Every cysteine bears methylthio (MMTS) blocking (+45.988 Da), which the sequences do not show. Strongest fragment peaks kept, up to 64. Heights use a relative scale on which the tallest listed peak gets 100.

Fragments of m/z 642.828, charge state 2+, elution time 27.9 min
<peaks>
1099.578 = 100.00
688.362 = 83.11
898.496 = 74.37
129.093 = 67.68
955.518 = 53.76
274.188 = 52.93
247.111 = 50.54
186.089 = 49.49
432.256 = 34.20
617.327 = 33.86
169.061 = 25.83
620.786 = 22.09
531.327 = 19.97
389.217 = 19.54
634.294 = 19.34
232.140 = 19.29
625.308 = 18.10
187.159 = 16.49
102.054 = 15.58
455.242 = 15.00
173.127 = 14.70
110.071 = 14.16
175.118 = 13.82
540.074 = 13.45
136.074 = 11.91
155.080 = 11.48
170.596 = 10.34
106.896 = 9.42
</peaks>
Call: GQGSGPIALDDVR
Estimated probability: 0.99
Elemental formula: C53H89N17O20 | Calculated monoisotopic mass: 1283.6470 Da | Organism: Homo sapiens | Peptide ends: one end was not made by the enzyme | Residues the ladder does not order: G1-Q2, G3-S4, P6-I7, L9-D10
Peak annotations:
| m/z | ion |
|---|---|
| 169.061 | b2-17 |
| 175.118 | y1 |
| 186.089 | b2 |
| 274.188 | y2 |
| 389.217 | y3 |
| 617.327 | y5 |
| 688.362 | y6 |
| 898.496 | y8 |
| 955.518 | y9 |
| 1099.578 | y11 |

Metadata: The sample material stems from Homo sapiens. The sample: material: amniotic fluid. The proteins had been digested by trypsin. Which instrument? Orbitrap Exploris 480.